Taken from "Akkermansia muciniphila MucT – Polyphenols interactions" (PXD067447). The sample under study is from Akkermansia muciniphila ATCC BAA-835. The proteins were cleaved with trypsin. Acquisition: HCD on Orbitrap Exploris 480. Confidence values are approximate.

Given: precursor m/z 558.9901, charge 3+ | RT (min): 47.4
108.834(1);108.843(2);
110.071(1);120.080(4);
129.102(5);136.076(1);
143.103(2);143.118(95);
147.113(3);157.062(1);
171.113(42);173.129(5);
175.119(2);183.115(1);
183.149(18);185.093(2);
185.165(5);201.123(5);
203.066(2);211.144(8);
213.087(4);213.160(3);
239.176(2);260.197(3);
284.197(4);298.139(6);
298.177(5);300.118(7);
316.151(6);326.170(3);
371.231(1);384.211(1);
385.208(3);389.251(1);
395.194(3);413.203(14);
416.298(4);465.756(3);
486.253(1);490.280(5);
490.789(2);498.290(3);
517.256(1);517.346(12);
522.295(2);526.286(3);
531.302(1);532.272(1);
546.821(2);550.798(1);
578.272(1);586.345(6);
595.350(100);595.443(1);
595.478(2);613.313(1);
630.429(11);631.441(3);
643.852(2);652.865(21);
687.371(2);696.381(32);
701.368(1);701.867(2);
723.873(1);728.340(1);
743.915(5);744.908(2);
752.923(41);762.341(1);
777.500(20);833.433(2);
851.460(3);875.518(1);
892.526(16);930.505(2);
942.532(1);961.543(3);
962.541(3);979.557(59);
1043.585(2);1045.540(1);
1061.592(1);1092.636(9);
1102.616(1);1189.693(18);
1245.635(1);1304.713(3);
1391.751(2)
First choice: AVLSDPISDFLTRLK
Posterior probability: 90%
Modified residues: none; Molecular formula: C76H127N19O23; Monoisotopic mass: 1673.9352 Da; Backbone bonds with an ion: 13 of 14; Taxon: Akkermansia muciniphila; Order not fixed by the main ion series: A1-V2
Peak assignments: 120.08 [immonium F]; 129.10 [y1-18]; 143.12 [a2]; 147.11 [y1]; 171.11 [b2]; 173.13 [internal LS-28]; 183.12 [internal LS-18]; 183.15 [internal PI-28]; 185.09 [internal DP-28]; 185.17 [internal VL-28]; 201.12 [internal LS]; 203.07 [internal SD]; 211.14 [internal PI]; 213.09 [internal DP]; 213.16 [internal VL]; 260.20 [y2]; 284.20 [b3]; 298.14 [internal LSD-18]; 298.18 [internal PIS]; 300.12 [internal SDP]; 316.15 [internal LSD]; 326.17 [internal DPI]; 371.23 [b4]; 389.25 [y6(2+)]; 413.20 [internal LSDP]; 416.30 [y3]; 486.25 [b5]; 490.28 [y8(2+)]; 517.35 [y4]; 546.82 [y9(2+)]; 586.35 [y10-18(2+)]; 595.35 [y10(2+)]; 630.43 [y5]; 652.87 [y11(2+)]; 687.37 [y12-18(2+)]; 743.92 [y13-18(2+)]; 752.92 [y13(2+)]; 777.50 [y6]; 892.53 [y7]; 961.54 [y8-18]; 962.54 [y8-18 isotope]; 979.56 [y8]; 1092.64 [y9]; 1189.69 [y10]; 1304.71 [y11]; 1391.75 [y12]